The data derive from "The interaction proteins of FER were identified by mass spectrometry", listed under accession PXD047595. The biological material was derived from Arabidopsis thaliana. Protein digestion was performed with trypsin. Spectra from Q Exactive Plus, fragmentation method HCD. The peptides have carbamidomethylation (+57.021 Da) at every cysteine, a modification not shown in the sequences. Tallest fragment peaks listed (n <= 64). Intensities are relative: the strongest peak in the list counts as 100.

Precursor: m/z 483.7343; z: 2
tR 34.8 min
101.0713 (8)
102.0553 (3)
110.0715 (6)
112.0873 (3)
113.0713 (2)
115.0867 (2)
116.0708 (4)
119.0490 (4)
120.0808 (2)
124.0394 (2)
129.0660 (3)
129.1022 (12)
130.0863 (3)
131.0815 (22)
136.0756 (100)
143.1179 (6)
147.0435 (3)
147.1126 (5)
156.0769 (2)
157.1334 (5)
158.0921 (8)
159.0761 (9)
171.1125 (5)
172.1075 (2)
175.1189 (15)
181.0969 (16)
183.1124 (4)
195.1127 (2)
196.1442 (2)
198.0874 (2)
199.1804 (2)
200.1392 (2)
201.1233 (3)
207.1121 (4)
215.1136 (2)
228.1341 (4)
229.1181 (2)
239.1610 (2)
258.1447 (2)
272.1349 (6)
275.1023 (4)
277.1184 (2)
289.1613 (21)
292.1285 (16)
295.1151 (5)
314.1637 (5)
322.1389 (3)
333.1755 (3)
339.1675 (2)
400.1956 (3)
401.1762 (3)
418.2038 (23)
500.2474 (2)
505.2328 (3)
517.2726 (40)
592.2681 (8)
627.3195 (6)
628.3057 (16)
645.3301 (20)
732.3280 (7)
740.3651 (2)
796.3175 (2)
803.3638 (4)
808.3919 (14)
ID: SAYQVEGGR - high
Mods: none
Molecular formula: C40H63N13O15
Theoretical neutral mass: 965.4567 Da
Species: Arabidopsis thaliana
Neutral mass: 965.454 Da
Cleavage: one end was not made by the enzyme
Residues the ladder does not order: S1-A2
Fragment ions: 136.0756 = imm. Y; 517.2726 = y5; 418.2038 = y4; 131.0815 = a2; 289.1613 = y3; 645.3301 = y6; 292.1285 = internal-YQ; 628.3057 = y6-NH3; 175.1189 = y1; 808.3919 = y7; 159.0761 = b2; 101.0713 = imm. Q; 158.0921 = y1-NH3; 272.1349 = y3-NH3; 627.3195 = y6-H2O; 314.1637 = y6-H2O^2; 228.1341 = internal-QV; 112.0873 = imm. R-NH3; 201.1233 = internal-VE-CO; 322.1389 = b3; 400.1956 = y4-H2O; 401.1762 = y4-NH3; 102.0553 = imm. E; 200.1392 = internal-QV-CO; 215.1136 = y2-NH3; 229.1181 = internal-VE; 500.2474 = y5-NH3